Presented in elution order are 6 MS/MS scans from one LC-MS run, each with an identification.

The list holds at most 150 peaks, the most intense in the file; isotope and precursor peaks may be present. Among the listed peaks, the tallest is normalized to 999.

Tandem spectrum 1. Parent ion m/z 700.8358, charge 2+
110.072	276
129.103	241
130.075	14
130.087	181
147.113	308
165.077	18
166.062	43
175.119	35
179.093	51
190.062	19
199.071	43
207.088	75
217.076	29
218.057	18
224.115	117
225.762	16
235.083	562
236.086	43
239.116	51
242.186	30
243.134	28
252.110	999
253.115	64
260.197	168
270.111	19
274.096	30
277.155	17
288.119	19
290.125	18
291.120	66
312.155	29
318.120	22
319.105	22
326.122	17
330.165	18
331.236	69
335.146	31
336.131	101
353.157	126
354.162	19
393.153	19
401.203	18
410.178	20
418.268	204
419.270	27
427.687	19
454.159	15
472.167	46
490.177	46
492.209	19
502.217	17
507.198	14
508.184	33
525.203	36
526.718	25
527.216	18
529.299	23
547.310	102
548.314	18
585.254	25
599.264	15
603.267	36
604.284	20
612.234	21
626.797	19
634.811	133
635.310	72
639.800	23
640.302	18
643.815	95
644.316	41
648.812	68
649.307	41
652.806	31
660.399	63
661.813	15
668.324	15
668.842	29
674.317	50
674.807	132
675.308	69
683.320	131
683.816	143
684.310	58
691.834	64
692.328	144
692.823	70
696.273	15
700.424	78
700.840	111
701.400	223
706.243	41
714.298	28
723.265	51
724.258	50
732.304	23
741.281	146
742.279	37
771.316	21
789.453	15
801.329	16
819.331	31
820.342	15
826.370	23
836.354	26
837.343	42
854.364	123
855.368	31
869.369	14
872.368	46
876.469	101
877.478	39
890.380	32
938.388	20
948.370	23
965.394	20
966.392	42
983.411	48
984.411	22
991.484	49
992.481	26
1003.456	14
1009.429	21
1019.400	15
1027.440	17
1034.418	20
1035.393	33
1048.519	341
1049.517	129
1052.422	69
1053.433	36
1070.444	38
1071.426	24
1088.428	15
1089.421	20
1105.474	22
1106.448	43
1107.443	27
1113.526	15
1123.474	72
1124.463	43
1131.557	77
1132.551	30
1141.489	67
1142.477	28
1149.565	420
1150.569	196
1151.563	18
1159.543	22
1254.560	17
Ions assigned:
110.07 → imm H
129.10 → y1-18
130.09 → y1-17
147.11 → y1
224.12 → a2
235.08 → b2-17
236.09 → b2-17+i
239.12 → internal-HT
242.19 → y2-18
243.13 → internal-EI
252.11 → b2
253.12 → b2+i
260.20 → y2
270.11 → internal-ESA-18
288.12 → internal-ESA
312.16 → internal-SEI-18
330.17 → internal-SEI
331.24 → y3
335.15 → b3-18
336.13 → b3-17
353.16 → b3
354.16 → b3+i
393.15 → b4-17
401.20 → internal-IESA
410.18 → b4
418.27 → y4
419.27 → y4+i
427.69 → b8(2+)
492.21 → b9(2+)
507.20 → b5-18
508.18 → b5-17
525.20 → b5
526.72 → b10-18(2+)
527.22 → b10-18(2+)+i
529.30 → y5-18
547.31 → y5
548.31 → y5+i
612.23 → b6
634.81 → y12-18(2+)
635.31 → y12-18(2+)+i
643.82 → y12(2+)
644.32 → y12(2+)+i
660.40 → y6
691.83 → p-18(2+)
692.33 → p-17(2+)
700.84 → p(2+)
723.27 → b7-18
724.26 → b7-17
741.28 → b7
742.28 → b7+i
826.37 → a8
836.35 → b8-18
837.34 → b8-17
854.36 → b8
855.37 → b8+i
876.47 → y8
877.48 → y8+i
965.39 → b9-18
966.39 → b9-17
983.41 → b9
984.41 → b9+i
1048.52 → y10
1049.52 → y10+i
1052.42 → b10-18
1053.43 → b10-18+i
1070.44 → b10
1123.47 → b11-18
1124.46 → b11-17
1131.56 → y11-18
1132.55 → y11-18+i
1141.49 → b11
1149.57 → y11
1150.57 → y11+i
1151.56 → y11+2i
1254.56 → b12
Ranked matches:
1) NHTGDSEIESALK (0.99)
Chemical formula: C57H93N17O24; Precursor error: -0.6 ppm; Intensity explained: 72%

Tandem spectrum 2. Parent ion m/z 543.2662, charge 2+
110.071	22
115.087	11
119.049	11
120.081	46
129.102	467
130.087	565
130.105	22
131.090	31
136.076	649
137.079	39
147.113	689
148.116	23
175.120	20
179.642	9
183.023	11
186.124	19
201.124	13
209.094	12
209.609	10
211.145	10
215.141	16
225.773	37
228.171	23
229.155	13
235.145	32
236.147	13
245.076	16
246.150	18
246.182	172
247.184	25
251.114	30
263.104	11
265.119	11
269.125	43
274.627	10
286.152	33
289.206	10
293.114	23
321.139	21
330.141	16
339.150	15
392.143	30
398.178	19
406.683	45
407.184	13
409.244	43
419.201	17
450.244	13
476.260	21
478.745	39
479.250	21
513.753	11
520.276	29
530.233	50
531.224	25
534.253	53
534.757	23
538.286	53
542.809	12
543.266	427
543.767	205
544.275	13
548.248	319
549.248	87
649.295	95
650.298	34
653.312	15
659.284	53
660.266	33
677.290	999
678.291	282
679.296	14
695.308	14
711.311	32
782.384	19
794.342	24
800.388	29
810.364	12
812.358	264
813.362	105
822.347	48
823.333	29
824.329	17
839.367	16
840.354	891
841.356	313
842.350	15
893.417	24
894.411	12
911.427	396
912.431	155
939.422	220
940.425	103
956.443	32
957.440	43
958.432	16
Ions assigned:
120.08 → imm F
129.10 → y1-18
130.09 → y1-17
130.11 → y1-18+i
131.09 → y1-17+i
136.08 → imm Y
137.08 → imm Y+i
147.11 → y1
148.12 → y1+i
228.17 → y2-18
229.16 → y2-17
245.08 → internal-DE
246.18 → y2
247.18 → y2+i
263.10 → internal-FD
265.12 → internal-EY-28
269.13 → b2-17
274.63 → b4(2+)
286.15 → b2
293.11 → internal-EY
330.14 → b5-18(2+)
339.15 → b5(2+)
392.14 → internal-FDE
409.24 → y3
478.75 → y7(2+)
479.25 → y7(2+)+i
520.28 → y4-18
530.23 → b4-18
531.22 → b4-17
538.29 → y4
543.27 → p(2+)
543.77 → p(2+)+i
548.25 → b4
549.25 → b4+i
649.30 → a5
650.30 → a5+i
653.31 → y5
659.28 → b5-18
660.27 → b5-17
677.29 → b5
678.29 → b5+i
679.30 → b5+2i
800.39 → y6
812.36 → a6
813.36 → a6+i
822.35 → b6-18
823.33 → b6-17
840.35 → b6
841.36 → b6+i
911.43 → a7
912.43 → a7+i
939.42 → b7
940.43 → b7+i
Ranked matches:
1) ERFDEYVK (0.99)
Chemical formula: C49H72N12O16; Precursor error: -1.0 ppm; Intensity explained: 91%

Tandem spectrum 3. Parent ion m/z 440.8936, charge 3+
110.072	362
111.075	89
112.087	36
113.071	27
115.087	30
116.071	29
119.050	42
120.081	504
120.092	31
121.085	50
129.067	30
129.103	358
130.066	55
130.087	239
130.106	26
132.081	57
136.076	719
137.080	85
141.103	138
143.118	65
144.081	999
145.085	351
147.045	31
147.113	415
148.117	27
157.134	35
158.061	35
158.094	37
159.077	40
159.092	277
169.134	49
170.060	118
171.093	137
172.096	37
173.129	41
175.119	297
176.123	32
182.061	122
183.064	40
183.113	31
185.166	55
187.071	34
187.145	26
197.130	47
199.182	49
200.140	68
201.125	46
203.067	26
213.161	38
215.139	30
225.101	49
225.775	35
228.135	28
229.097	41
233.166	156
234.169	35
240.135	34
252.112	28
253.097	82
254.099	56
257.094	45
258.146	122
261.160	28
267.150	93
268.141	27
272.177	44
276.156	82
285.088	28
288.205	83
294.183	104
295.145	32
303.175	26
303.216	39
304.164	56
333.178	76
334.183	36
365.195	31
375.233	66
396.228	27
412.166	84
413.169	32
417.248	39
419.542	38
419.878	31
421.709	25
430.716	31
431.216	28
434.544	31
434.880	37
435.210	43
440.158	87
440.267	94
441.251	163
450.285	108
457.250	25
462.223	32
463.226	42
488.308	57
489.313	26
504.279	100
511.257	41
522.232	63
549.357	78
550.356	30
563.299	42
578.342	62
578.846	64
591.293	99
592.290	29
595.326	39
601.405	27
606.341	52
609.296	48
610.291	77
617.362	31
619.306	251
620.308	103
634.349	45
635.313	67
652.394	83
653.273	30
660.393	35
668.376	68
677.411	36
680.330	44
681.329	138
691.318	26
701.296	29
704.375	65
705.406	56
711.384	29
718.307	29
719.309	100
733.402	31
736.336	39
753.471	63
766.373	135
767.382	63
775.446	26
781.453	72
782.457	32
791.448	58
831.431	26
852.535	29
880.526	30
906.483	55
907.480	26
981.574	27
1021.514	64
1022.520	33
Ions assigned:
112.09 → imm R-17
120.08 → imm F
121.09 → imm F+i
158.09 → y1-17
159.09 → imm W
175.12 → y1
176.12 → y1+i
272.18 → a2
303.22 → y2
396.23 → y6(2+)
450.29 → y3
511.26 → y8(2+)
549.36 → y4
550.36 → y4+i
660.39 → y5-17
677.41 → y5
791.45 → y6
906.48 → y7
907.48 → y7+i
1021.51 → y8
1022.52 → y8+i
Ranked matches:
1) IWDDNQVFKR (0.99)
Chemical formula: C60H89N17O17; Precursor error: -2.5 ppm; Intensity explained: 16%

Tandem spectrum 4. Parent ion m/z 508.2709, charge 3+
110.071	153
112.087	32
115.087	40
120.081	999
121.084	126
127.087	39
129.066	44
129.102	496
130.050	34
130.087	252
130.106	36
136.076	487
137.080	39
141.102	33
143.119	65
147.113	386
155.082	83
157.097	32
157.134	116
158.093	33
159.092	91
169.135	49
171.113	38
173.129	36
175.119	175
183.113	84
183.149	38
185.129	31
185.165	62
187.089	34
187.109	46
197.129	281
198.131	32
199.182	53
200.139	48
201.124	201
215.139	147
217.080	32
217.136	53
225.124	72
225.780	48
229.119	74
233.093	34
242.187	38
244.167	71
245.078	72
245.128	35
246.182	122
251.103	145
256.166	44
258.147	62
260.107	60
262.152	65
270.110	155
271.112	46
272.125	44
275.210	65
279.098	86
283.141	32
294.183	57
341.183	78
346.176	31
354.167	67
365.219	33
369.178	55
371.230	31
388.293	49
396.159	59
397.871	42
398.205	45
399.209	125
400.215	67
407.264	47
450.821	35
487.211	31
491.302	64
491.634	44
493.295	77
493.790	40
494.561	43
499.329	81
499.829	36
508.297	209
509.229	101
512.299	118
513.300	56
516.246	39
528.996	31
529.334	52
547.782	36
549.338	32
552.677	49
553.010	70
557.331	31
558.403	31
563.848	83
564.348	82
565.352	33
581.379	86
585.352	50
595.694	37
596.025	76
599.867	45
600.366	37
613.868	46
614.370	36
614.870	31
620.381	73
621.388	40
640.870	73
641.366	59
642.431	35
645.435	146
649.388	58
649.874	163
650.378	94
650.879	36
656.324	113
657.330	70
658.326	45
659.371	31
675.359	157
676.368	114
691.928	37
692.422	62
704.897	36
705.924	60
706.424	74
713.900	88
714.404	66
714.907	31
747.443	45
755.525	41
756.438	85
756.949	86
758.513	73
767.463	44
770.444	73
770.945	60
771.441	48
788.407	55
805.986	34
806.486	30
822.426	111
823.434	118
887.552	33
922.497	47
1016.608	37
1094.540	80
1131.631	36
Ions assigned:
129.10 → y1-18
130.09 → y1-17
130.11 → y1-18+i
136.08 → imm Y
137.08 → imm Y+i
147.11 → y1
201.12 → a2
229.12 → b2
275.21 → y2
388.29 → y3
558.40 → y5
645.44 → y6
758.51 → y7
887.55 → y8
1016.61 → y9
1131.63 → y10
Ranked matches:
1) LDYDEEISAVLKK (0.99)
Chemical formula: C68H111N15O24; Precursor error: -1.2 ppm; Intensity explained: 20%

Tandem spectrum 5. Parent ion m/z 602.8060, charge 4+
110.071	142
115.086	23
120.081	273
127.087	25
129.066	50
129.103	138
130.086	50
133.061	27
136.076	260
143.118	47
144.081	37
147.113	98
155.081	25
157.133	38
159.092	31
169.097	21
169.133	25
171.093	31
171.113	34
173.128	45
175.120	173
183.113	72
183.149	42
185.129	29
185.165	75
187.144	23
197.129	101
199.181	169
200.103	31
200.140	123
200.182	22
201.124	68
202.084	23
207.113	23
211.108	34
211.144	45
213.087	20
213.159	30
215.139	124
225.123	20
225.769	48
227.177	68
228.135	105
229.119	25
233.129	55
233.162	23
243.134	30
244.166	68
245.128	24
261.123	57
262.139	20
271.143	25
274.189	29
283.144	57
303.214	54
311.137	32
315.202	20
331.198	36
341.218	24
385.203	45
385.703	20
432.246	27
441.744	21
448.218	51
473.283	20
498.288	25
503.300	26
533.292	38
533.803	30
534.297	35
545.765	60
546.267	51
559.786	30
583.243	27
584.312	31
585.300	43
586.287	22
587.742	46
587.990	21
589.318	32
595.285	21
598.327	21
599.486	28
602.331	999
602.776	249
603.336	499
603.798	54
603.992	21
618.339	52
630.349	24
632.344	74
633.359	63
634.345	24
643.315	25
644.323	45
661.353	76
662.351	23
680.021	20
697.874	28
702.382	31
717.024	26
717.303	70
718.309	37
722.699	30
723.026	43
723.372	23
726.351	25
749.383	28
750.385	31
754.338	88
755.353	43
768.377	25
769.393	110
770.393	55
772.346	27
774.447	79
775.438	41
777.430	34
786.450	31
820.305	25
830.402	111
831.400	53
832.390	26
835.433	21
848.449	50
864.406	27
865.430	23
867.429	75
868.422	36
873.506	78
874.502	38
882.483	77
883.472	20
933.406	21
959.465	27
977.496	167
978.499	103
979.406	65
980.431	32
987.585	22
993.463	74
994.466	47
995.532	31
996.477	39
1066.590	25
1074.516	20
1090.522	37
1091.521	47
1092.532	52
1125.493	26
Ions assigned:
110.07 → imm H
175.12 → y1
215.14 → a2
225.12 → b2-18
243.13 → b2
271.14 → internal-AQA
303.21 → y2
385.20 → y6(2+)
385.70 → y6(2+)+i
441.74 → y7(2+)
498.29 → y8(2+)
503.30 → y4
533.80 → y9(2+)
589.32 → y15(3+)
632.34 → y5
633.36 → y11(2+)
643.32 → b5
697.87 → y12(2+)
722.70 → y18(3+)
754.34 → b6-18
755.35 → b13-17(2+)
769.39 → y6
770.39 → y6+i
772.35 → b6
867.43 → b7-18
882.48 → y7
883.47 → y15(2+)
996.48 → b8-18
1066.59 → y9
1125.49 → b9-18
Ranked matches:
1) EIEDRELEEAQALLHEAEKR (0.99)
Chemical formula: C101H166N30O38; Precursor error: -1.3 ppm; Intensity explained: 18%

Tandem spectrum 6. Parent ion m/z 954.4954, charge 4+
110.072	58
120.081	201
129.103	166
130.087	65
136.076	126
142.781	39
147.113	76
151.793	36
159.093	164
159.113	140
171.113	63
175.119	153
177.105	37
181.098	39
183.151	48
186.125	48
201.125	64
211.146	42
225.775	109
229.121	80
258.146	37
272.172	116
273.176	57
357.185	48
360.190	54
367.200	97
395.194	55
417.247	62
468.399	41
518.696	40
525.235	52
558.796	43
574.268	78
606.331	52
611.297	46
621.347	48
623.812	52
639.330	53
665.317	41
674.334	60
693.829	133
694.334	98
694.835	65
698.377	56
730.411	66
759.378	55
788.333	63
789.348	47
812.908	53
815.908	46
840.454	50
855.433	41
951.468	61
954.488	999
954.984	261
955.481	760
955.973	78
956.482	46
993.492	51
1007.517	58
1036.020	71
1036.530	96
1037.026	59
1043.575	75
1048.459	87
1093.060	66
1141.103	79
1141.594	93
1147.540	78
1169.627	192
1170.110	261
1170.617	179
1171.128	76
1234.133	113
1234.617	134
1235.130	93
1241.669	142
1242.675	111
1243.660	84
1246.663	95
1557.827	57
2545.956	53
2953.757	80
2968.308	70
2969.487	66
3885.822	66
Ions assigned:
129.10 → y1-18
130.09 → y1-17
136.08 → imm Y
147.11 → y1
159.09 → imm W
258.15 → y2-17
360.19 → internal-PYV
417.25 → y4
574.27 → b10(2+)
621.35 → y12(2+)
665.32 → b12-18(2+)
674.33 → b12(2+)
693.83 → b13-18(2+)
694.33 → b13-18(2+)+i
694.84 → b13-18(2+)+2i
730.41 → y7
759.38 → b14(2+)
788.33 → b7
815.91 → b15(2+)
1043.58 → y10
1048.46 → b9
1093.06 → y20(2+)
1141.10 → y21-17(2+)
1147.54 → b10
1241.67 → y12
1242.68 → y12+i
Ranked matches:
1) RPASNM(ox)DPYVVTGLLAETTILWEPTLEAEALAAQK (0.90)
Chemical formula: C170H272N42O55S; Precursor error: +0.7 ppm; Intensity explained: 25%

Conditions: Protease: trypsin. Dissociation method: HCD.